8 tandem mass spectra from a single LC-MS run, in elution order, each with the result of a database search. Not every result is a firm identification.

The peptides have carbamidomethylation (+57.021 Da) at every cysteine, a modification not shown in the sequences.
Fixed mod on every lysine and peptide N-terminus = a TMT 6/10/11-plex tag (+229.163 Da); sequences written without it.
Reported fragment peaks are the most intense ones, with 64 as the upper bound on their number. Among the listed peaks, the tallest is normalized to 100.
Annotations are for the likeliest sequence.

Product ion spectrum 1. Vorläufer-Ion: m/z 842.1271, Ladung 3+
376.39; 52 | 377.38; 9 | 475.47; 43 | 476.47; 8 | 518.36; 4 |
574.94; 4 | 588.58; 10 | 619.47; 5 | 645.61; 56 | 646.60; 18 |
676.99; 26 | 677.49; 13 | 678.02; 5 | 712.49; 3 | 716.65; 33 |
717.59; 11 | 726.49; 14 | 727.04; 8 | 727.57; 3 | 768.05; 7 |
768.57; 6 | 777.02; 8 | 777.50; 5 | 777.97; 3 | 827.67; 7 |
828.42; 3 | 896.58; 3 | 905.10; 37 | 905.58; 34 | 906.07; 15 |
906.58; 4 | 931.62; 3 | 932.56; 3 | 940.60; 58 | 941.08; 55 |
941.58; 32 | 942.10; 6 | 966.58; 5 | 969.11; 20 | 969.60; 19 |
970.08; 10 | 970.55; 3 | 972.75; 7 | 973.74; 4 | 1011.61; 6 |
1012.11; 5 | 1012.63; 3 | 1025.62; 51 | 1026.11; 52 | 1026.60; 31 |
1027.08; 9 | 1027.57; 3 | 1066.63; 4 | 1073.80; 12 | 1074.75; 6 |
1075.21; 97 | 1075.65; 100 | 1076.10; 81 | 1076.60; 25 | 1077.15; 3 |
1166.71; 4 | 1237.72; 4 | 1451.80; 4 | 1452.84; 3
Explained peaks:
* 376.39 = y1 +K
* 475.47 = y2 +V
* 588.58 = y3 +L
* 645.61 = y4 +G
* 716.65 = y5 +A
* 972.75 = y7 +QQ
* 1073.80 = y8 +T
* 966.58 = b6
* 1166.71 = b8 +SL
* 1237.72 = b9 +A
* 619.47 = b9 2+
* 676.99 = b10 2+ +D
* 1451.80 = b11 +V
* 726.49 = b11 2+
* 777.02 = b12 2+ +T
* 905.10 = b14 2+ +QQ
* 940.60 = b15 2+ +A
* 969.11 = b16 2+ +G
* 1025.62 = b17 2+ +L
* 1075.21 = b18 2+ +V
* 768.05 = b12-H2O 2+
* 931.62 = b15-H2O 2+
* 377.38 = y1 iso1
* 476.47 = y2 iso1
* 646.60 = y4 iso1
* 717.59 = y5 iso1
* 973.74 = y7 iso1
* 1074.75 = y8 iso1
* 1452.84 = b11 iso1
ID: HNEQN(deam)LSLADVTQQAGLVK (prob. 45%) / HN(deam)EQNLSLADVTQQAGLVK (prob. 40%) / HNEQ(deam)NLSLADVTQQAGLVK (prob. 5%)

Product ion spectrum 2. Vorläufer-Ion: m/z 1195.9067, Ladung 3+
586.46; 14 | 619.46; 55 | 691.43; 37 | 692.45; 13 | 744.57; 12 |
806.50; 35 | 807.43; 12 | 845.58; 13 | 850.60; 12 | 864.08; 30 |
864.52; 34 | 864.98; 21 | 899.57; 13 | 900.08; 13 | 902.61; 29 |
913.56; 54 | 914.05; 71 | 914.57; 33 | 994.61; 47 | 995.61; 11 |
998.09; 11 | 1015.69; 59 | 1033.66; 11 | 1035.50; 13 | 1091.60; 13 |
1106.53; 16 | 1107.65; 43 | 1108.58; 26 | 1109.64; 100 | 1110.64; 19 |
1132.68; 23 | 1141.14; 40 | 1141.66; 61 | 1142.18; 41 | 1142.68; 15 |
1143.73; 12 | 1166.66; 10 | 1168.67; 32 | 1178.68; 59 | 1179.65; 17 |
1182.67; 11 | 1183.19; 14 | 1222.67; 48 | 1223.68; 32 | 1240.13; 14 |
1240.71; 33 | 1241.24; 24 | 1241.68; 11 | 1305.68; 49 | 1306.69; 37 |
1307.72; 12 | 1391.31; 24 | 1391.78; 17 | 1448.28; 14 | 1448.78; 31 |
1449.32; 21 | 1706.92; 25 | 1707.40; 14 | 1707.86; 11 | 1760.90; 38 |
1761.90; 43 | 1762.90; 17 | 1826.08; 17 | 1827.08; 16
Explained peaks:
* 691.43 = y6
* 806.50 = y7 +N(deam)
* 1035.50 = y10 +GGD
* 1106.53 = y11 +A
* 1305.68 = y13 +AQ
* 1760.90 = y18
* 1182.67 = y21 2+ +KFV
* 1240.13 = y22 2+ +D
* 1107.65 = b7
* 1222.67 = b8 +D
* 864.08 = b10 2+ +KF
* 1826.08 = b11 +V
* 913.56 = b11 2+
* 1141.14 = b16 2+
* 1448.28 = b23 2+
* 586.46 = y5-H2O
* 845.58 = b5-H2O
* 692.45 = y6 iso1
* 807.43 = y7 iso1
* 1108.58 = b7 iso1
* 1223.68 = b8 iso1
* 1306.69 = y13 iso1
* 1761.90 = y18 iso1
* 1827.08 = b11 iso1
ID: IGYWNEDDKFVPAATDAQAGGDN(deam)SSVQN(deam)R (prob. 70%) / IGYWNEDDKFVPAATDAQAGGDN(deam)SSVQ(deam)NR (prob. 15%)

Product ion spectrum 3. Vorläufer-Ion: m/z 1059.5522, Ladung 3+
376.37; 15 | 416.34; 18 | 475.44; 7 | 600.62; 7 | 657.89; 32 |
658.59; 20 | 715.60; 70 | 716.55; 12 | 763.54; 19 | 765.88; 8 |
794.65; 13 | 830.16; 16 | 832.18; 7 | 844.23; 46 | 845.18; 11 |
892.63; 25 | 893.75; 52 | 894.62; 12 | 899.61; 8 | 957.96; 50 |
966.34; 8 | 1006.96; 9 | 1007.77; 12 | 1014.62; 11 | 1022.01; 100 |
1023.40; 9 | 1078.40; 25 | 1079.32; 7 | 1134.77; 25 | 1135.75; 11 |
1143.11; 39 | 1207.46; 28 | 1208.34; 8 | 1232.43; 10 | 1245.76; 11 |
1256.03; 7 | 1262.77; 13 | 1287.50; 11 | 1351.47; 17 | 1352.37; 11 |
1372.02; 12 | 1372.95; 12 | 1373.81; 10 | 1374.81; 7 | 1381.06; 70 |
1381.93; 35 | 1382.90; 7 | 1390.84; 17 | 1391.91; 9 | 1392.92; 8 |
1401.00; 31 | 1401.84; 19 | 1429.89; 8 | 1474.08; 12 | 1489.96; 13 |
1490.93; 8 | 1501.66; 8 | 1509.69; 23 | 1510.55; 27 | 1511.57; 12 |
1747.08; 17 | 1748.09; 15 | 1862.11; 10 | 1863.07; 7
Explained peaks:
* 376.37 = y1 +K
* 475.44 = y2 +V
* 763.54 = y4 +CQ
* 892.63 = y5 +E
* 1134.77 = y7 +LE
* 1262.77 = y8 +Q
* 1490.93 = y10 +VQ(deam)
* 1863.07 = y14
* 1381.06 = y20 2+
* 416.34 = b1 +W
* 600.62 = b6 2+
* 657.89 = b7 2+ +N(deam)
* 1429.89 = b8 +D
* 715.60 = b8 2+
* 765.88 = b9 2+ +T
* 794.65 = b10 2+ +G
* 844.23 = b11 2+ +V
* 893.75 = b12 2+ +V
* 957.96 = b13 2+ +Q(deam)
* 1022.01 = b14 2+ +Q
* 1143.11 = b16 2+ +LE
* 1401.00 = b20 2+
* 1245.76 = y8-NH3
* 1135.75 = y7 iso1
ID: WPAEKEN(deam)DTGVVQ(deam)QLEECQVK (prob. 85%)
Precursor mass error: +1.0 ppm
Bond coverage: 14 of 20

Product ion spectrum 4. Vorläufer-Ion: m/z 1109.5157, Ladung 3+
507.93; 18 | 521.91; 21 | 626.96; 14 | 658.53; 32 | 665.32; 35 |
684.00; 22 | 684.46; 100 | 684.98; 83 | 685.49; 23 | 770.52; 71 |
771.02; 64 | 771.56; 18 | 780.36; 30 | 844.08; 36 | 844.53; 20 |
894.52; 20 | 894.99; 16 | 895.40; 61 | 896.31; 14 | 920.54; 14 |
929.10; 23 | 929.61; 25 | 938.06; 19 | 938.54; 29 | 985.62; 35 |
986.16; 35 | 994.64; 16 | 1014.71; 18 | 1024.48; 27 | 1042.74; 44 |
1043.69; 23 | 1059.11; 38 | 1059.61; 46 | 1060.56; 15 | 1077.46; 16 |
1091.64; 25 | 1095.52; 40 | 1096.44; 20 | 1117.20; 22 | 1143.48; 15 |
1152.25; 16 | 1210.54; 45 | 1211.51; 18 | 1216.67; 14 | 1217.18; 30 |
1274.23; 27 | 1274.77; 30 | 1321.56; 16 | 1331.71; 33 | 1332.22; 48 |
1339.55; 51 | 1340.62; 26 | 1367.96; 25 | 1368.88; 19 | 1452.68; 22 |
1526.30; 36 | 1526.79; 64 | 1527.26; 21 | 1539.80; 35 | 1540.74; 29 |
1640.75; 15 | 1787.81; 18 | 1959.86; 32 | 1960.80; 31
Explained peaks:
* 665.32 = y5
* 780.36 = y6 +D
* 895.40 = y7 +D
* 1024.48 = y8 +E
* 1095.52 = y9 +A
* 1210.54 = y10 +D
* 1339.55 = y11 +E
* 1452.68 = y12 +L
* 1640.75 = y14 +TS
* 1787.81 = y15 +F
* 1959.86 = y17 +GN(deam)
* 658.53 = b2 +AK
* 1042.74 = b5 +PTW
* 521.91 = b5 2+
* 626.96 = b7 2+ +PL
* 1367.96 = b8 +D
* 684.46 = b8 2+
* 844.08 = b11 2+ +GN(deam)F
* 938.06 = b13 2+ +TS
* 994.64 = b14 2+ +L
* 1059.11 = b15 2+ +E
* 1152.25 = b17 2+ +DA
* 1216.67 = b18 2+ +E
* 1274.23 = b19 2+ +D
* 1331.71 = b20 2+ +D
* 1526.30 = b23 2+ +NCD
* 1077.46 = y9-H2O
* 1321.56 = y11-H2O
* 929.10 = b13-H2O 2+
* 985.62 = b14-H2O 2+
* 1014.71 = a5
* 770.52 = y13 2+ or b10 2+
* 894.52 = y15 2+ or b12 2+
* 1539.80 = y13 or b10
* 896.31 = y7 iso1
* 1043.69 = b5 iso1
* 1096.44 = y9 iso1
* 1211.51 = y10 iso1
* 1340.62 = y11 iso1
* 1368.88 = b8 iso1
* 1960.80 = y17 iso1
ID: AKPTWPLDGN(deam)FTSLEDAEDDNCDTR (prob. 85%)
Precursor mass error: -5.9 ppm
Bond coverage: 15 of 24

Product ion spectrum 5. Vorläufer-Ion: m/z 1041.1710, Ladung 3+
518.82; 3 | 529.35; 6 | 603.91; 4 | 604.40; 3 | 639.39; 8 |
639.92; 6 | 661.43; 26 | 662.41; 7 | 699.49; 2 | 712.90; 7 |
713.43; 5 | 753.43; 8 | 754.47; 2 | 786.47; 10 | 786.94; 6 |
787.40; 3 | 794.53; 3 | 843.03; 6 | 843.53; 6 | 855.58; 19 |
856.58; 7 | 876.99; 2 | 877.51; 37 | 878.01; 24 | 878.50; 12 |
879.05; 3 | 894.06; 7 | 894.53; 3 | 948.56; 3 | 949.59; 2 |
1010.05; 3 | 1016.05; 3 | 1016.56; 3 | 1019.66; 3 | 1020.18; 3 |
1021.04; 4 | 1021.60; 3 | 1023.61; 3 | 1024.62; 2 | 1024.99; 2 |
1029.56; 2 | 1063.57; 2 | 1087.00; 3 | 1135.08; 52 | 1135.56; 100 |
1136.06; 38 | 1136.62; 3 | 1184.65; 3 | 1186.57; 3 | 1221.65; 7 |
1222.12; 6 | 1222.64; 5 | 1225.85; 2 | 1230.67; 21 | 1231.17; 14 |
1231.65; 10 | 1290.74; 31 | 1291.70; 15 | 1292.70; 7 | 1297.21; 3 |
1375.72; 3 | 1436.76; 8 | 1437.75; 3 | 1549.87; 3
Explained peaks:
* 1135.56 = y10
* 948.56 = y16 2+
* 713.43 = y6-H2O
ID: M(ox)ISSYVGENAEFERQFLSGELEVEL (prob. 35%)

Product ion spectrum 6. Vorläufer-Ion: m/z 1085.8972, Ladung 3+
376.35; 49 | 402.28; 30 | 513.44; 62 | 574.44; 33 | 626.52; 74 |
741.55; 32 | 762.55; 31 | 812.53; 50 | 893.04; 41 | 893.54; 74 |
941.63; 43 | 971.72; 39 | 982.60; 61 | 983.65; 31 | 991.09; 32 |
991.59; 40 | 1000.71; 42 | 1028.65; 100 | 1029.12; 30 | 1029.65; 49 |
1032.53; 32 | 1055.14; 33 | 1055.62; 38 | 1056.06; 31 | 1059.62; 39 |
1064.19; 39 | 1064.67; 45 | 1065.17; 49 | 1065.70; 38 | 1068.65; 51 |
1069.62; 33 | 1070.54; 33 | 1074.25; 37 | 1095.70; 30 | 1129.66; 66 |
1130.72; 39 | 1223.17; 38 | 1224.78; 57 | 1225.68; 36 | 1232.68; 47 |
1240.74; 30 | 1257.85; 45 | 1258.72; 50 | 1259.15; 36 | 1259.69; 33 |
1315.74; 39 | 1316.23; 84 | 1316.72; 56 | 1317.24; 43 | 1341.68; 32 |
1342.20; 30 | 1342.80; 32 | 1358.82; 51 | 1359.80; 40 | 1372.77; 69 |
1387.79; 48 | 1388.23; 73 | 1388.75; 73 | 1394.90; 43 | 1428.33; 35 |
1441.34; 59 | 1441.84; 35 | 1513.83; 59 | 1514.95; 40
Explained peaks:
* 376.35 = y1 +K
* 513.44 = y2 +H
* 626.52 = y3 +I
* 741.55 = y4 +D
* 812.53 = y5 +A
* 941.63 = y6 +E
* 1028.65 = y7 +S
* 1129.66 = y8 +T
* 1257.85 = y9 +Q
* 1358.82 = y10 +T
* 402.28 = b2 +GD
* 982.60 = b7
* 1095.70 = b8 +L
* 1224.78 = b9 +E
* 1394.90 = b11 +GL
* 893.04 = b14 2+ +QFN(deam)
* 1064.19 = b17 2+ +LTQ
* 1315.74 = b22 2+
* 983.65 = b7 iso1
* 1130.72 = y8 iso1
* 1225.68 = b9 iso1
* 1359.80 = y10 iso1
ID: GDTHTQILEGLQFN(deam)LTQTSEADIHK (prob. 30%) / GDTHTQILEGLQ(deam)FNLTQTSEADIHK (prob. 25%) / GDTHTQ(deam)ILEGLQFNLTQTSEADIHK (prob. 15%) / GDTHTQILEGLQFNLTQ(deam)TSEADIHK (prob. 5%)

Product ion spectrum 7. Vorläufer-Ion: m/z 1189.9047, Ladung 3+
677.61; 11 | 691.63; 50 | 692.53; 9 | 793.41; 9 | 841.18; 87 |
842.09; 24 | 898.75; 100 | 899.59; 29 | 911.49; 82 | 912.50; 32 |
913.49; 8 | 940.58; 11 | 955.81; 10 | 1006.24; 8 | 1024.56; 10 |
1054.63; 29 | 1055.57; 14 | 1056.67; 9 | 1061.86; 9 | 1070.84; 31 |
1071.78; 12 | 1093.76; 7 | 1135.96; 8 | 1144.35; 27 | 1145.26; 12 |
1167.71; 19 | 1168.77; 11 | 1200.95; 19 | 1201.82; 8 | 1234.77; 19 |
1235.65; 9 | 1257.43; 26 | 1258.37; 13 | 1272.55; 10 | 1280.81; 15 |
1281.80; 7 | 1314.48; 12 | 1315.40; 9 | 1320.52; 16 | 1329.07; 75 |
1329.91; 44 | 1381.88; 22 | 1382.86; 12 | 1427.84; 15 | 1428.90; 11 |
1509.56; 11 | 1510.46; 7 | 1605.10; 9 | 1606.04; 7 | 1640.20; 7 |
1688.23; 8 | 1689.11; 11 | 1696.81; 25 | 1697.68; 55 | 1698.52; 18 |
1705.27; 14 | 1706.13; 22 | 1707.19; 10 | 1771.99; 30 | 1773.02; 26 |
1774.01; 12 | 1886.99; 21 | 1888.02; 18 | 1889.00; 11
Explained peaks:
* 793.41 = y6
* 940.58 = y7 +F
* 1054.63 = y8 +N
* 1167.71 = y9 +L
* 1280.81 = y10 +L
* 1427.84 = y11 +F
* 1329.07 = y20 2+
* 911.49 = b5
* 1024.56 = b6 +L
* 1381.88 = b7 +K
* 691.63 = b7 2+
* 841.18 = b10 2+ +PSD
* 898.75 = b11 2+ +N(deam)
* 1640.20 = b23 2+
* 1697.68 = b24 2+ +D
* 1070.84 = y24 3+ or b14 2+
* 912.50 = b5 iso1
* 1055.57 = y8 iso1
* 1168.77 = y9 iso1
* 1281.80 = y10 iso1
* 1382.86 = b7 iso1
* 1428.90 = y11 iso1
ID: EYCNDLKPSDN(deam)N(deam)TEFLLNFNEFIDR (prob. 85%)
Precursor mass error: +0.2 ppm
Bond coverage: 13 of 24

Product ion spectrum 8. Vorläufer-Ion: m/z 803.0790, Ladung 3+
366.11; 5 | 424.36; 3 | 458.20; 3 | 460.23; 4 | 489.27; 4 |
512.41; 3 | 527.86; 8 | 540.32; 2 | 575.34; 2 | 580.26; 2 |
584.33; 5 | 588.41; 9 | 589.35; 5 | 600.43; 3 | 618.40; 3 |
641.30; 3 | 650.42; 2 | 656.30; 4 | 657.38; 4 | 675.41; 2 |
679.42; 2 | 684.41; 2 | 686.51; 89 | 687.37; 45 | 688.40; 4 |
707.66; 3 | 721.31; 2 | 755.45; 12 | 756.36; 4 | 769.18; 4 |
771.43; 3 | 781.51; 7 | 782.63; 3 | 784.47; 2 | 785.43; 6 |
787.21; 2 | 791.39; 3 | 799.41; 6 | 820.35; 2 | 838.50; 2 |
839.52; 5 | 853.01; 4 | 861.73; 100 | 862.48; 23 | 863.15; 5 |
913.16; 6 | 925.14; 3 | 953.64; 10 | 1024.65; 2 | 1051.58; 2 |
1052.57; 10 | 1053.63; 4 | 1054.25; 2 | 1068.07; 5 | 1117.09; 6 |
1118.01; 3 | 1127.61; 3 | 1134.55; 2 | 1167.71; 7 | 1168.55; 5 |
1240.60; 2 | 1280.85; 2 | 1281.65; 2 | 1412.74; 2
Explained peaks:
* 460.23 = y3 +WVR
* 686.51 = y5 +PE
* 799.41 = y6 +L
* 1127.61 = y9 +DNV
* 785.43 = y13 2+
* 489.27 = b3 +SAT
* 588.41 = b4 +V
* 675.41 = b5 +S
* 838.50 = b6 +Y
* 953.64 = b7 +D
* 1052.57 = b8 +V
* 1167.71 = b9 +D
* 584.33 = b9 2+
* 1280.85 = b10 +L
* 755.45 = b12 2+ +DN
* 861.73 = b14 2+ +VL
* 1117.09 = b18 2+
* 781.51 = y6-H2O
* 657.38 = b5-H2O
* 687.37 = y5 iso1
* 782.63 = y6-H2O iso1
* 1053.63 = b8 iso1
* 1168.55 = b9 iso1
ID: SATVSYDVDLDNVLPEWVR (prob. 99%)
Precursor mass error: -4.9 ppm
Bond coverage: 13 of 18

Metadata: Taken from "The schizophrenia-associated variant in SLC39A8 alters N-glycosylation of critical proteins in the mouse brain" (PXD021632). Cortex lysed in SDS, S-trap tryptic digestion, N-glycopeptide enrichment by HILIC and multi-lectin (ConA, WGA, RCA120), PNGase F deglycosylation, TMT 10-plex labelling, high-pH fractionation into 15 fractions, Orbitrap Fusion Lumos LC-MS/MS. Experimental condition: organism: Mus musculus; material: cerebral cortex; time: adult; extract: N-glycopeptides (HILIC and multi-lectin enrichment, PNGase F deglycosylated); fraction: 8. Enzyme: trypsin. Acquired on Orbitrap Fusion Lumos with CID. Low-resolution MS/MS; allow 0.5 m/z on fragment masses.